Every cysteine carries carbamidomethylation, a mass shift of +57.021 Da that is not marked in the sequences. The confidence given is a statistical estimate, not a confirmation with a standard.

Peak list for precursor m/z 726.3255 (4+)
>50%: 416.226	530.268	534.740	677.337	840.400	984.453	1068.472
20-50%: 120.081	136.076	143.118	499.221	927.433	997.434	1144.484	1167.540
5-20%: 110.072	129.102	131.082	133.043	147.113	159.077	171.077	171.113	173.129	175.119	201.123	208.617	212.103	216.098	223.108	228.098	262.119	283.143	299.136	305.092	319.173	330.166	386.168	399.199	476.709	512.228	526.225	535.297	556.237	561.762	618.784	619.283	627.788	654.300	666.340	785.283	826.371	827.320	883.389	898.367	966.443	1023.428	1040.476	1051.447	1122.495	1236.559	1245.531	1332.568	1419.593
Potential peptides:
#1 AVINHMCGNAVSAGTSSTCGSYFNPGSR: 0.99
Modifications: only the fixed ones | Calculated monoisotopic mass: 2901.2592 Da | Matched intensity: 88% | Bonds covered: 21 of 27 | Measured neutral mass: 2901.273 Da | Order taken from the database: A1-V2, I3-H5, A13-T15, G26-S27
Ions assigned: 175.119 -> y1; 319.173 -> y3; 416.226 -> y4; 208.617 -> y4²⁺; 530.268 -> y5; 677.337 -> y6; 840.400 -> y7; 927.433 -> y8; 984.453 -> y9; 1144.484 -> y10; 1245.531 -> y11; 1332.568 -> y12; 1419.593 -> y13; 171.113 -> b2; 535.297 -> b5; 666.340 -> b6; 826.371 -> b7; 883.389 -> b8; 997.434 -> b9; 499.221 -> b9²⁺; 1068.472 -> b10; 534.740 -> b10²⁺; 1167.540 -> b11; 627.788 -> b12²⁺; 399.199 -> y4-NH3; 330.166 -> y6-H2O²⁺; 966.443 -> y9-H2O; 1051.447 -> b10-NH3; 526.225 -> b10-NH3²⁺; 1236.559 -> b12-H2O; 618.784 -> b12-H2O²⁺; 619.283 -> b12-NH3²⁺; 654.300 -> b13-H2O²⁺; 1023.428 -> b21-NH3²⁺; 143.118 -> a2; 1040.476 -> a10; 131.082 -> int(SA-CO); 159.077 -> int(SA); 212.103 -> int(NP); 216.098 -> int(SAG); 262.119 -> int(FN); 305.092 -> int(CGS); 110.072 -> H immonium; 120.081 -> F immonium; 133.043 -> C(cam) immonium; 136.076 -> Y immonium

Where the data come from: Taxonomy: Homo sapiens. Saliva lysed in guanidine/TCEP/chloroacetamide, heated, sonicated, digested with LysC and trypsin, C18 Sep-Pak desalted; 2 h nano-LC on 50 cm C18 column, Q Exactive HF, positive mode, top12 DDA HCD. Experimental condition: material: stimulated saliva; extract: LysC and trypsin digest; method: nano-LC C18 reversed phase, Q Exactive HF, top12 DDA HCD. Fragmentation method: HCD.